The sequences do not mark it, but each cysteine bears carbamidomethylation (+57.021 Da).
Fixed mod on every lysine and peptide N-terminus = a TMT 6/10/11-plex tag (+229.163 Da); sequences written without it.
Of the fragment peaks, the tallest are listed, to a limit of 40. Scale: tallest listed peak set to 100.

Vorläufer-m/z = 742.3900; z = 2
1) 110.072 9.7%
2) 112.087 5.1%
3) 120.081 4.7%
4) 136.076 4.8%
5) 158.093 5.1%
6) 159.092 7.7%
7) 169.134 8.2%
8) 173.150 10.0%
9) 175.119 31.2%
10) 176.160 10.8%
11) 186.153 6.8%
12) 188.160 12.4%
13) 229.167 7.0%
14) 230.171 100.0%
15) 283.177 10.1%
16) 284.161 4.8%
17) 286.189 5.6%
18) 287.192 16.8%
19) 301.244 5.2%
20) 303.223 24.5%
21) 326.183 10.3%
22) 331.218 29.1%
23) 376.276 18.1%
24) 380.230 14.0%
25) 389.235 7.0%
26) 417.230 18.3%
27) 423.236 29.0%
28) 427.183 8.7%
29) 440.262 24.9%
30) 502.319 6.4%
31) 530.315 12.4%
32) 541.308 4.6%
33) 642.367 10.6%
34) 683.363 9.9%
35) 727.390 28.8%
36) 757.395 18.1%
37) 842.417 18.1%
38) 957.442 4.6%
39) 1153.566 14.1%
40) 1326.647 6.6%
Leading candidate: TPVDDWTPPAR
Assignment confidence: fairly confident
Monoisotopic mass: 1482.7670 Da; Error: -1.0 ppm; Share of listed intensity explained: 64%; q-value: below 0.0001; Protein: E3 ubiquitin/ISG15 ligase TRIM25 (Trim25, Q61510); Position in protein: 84-94; Taxon: Mus musculus; Residues the ladder does not order: P2-V3, P8-A10
Marked peaks:
230.171 tag ion
175.119 y1
331.218 b1
423.236 y4-NH3
727.390 y6
440.262 y4
303.223 a1
842.417 y7
757.395 b5
1153.566 y10
642.367 b4
326.183 y3-NH3
427.183 PVDD internal
159.092 Imm-W
158.093 y1-NH3
112.087 Imm-R-NH3
957.442 y8
541.308 y5

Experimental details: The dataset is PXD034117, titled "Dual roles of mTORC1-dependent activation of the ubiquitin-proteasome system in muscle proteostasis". The biological material was derived from Mus musculus. Digestion of the proteins employed trypsin. For these measurements the instrument was Q Exactive HF.